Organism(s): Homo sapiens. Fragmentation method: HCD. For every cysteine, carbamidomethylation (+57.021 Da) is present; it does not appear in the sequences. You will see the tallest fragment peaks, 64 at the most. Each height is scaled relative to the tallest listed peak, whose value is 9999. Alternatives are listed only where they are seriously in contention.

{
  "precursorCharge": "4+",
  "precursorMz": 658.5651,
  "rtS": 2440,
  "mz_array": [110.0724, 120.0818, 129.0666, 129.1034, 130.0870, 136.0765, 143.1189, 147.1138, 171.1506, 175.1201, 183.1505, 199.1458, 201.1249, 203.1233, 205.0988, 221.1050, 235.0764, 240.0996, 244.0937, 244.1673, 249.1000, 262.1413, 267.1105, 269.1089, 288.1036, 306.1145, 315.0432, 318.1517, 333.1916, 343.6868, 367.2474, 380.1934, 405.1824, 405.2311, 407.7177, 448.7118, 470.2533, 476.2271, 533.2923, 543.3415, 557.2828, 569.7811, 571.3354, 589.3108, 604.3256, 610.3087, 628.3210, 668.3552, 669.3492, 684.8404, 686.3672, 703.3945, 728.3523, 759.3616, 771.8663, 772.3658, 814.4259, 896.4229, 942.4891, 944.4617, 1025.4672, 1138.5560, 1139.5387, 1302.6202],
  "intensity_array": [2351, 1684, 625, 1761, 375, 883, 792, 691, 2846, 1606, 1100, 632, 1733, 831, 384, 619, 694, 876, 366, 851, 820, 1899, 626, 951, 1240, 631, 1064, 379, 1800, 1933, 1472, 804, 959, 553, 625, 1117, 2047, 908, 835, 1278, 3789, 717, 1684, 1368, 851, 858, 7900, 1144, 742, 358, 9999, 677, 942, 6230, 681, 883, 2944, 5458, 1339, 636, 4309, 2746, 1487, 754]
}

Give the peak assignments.
immonium H 110.0724, immonium F 120.0818, y1+ 175.1201, a2+ 183.1505, int GF 205.0988, int M(ox)S 235.0764, int DQ 244.0937, int EH-H2O 249.1000, int EH 267.1105, int HM 269.1089, int SSM-H2O 288.1036, int SSM 306.1145, int SMV 318.1517, y3+ 333.1916, b6++ 343.6868, b3+ 367.2474, y10+++ 380.1934, int SSMV 405.1824, b7++ 407.7177, y8++ 448.7118, y4+ 470.2533, int RGFD 476.2271, a5+ 543.3415, y5+ 557.2828, y10++ 569.7811, b5+ 571.3354, y6-H2O+ 610.3087, y6+ 628.3210, b6-H2O+ 668.3552, y12++ 684.8404, b6+ 686.3672, y13++ 728.3523, y7+ 759.3616, y14++ 771.8663, y14++ M+1 772.3658, b7+ 814.4259, y8+ 896.4229, b8+ 942.4891, y9+ 1025.4672, y10+ 1138.5560

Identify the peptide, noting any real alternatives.
PLRGFDQQM(ox)SSMVIEHMASHGTR
Confidence in the match: 99%